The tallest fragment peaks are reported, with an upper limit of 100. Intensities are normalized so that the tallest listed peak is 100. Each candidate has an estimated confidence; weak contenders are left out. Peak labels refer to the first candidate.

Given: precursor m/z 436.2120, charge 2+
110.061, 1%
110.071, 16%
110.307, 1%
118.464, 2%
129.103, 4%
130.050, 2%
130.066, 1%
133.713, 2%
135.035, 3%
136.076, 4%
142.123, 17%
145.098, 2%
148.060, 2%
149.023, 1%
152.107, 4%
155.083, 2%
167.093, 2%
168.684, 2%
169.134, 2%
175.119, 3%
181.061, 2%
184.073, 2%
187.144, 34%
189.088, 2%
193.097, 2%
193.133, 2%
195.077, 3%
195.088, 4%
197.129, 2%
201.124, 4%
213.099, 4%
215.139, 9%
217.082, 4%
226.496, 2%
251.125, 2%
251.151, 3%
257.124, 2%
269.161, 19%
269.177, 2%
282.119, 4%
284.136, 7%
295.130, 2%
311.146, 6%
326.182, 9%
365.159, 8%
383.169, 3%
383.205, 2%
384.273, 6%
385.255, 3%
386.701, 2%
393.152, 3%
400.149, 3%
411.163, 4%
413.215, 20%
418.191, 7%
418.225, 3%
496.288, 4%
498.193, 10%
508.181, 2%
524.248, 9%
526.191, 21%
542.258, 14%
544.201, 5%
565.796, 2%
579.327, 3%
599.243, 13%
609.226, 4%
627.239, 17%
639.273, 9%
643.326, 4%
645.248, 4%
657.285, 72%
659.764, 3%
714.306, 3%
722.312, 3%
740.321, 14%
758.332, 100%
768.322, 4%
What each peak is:
- 269.16: y2 +HL
- 326.18: y3 +G
- 413.22: y4 +S
- 542.26: y5 +E
- 657.29: y6 +D
- 758.33: y7 +T
- 215.14: b2 +IT
- 740.32: b7
- 251.15: y2-H2O
- 524.25: y5-H2O
- 639.27: y6-H2O
- 197.13: b2-H2O
- 722.31: b7-H2O
- 187.14: a2
- 167.09: int. GH-CO
- 189.09: int. TD-CO
- 195.09: int. GH
- 217.08: int. TD
- 282.12: int. SGH
- 411.16: int. ESGH
- 110.07: Imm-H
What it could be:
* ITDESGHL [very strong]
Modified residues: none
Elemental formula: C36H58N10O15
Mass error: +1.3 ppm
Bonds covered: 7 of 7
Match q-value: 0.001
Neutral mass: 870.409 Da
Order not shown by the fragments: none

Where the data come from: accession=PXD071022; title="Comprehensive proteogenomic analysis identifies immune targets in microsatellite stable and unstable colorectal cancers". The origin of the sample is Homo sapiens. Sample conditions: material: primary tumor tissue (large intestine); clinical group: colorectal adenocarcinoma; extract: HLA class I peptides (W6/32 immunoprecipitation). Measurement was carried out with no protease digestion. MS/MS acquired on Orbitrap Ascend.